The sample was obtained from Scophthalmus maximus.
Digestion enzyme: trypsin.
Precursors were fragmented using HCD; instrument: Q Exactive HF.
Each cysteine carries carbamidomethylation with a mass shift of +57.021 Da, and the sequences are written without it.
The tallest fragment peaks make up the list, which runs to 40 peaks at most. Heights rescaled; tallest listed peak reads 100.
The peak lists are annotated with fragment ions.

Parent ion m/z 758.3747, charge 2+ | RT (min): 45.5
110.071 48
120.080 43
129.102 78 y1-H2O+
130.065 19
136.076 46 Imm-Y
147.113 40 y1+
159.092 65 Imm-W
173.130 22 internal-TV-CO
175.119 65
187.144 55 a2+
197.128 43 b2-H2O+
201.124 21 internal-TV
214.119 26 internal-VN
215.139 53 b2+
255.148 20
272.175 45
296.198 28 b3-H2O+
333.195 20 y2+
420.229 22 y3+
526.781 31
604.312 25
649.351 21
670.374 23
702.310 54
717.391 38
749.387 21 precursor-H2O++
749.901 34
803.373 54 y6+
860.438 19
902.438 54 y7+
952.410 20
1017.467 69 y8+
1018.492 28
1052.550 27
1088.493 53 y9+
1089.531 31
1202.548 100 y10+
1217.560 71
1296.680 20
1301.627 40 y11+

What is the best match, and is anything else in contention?
LTVNADVGYYSWK [secure, 99%]

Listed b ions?
b2.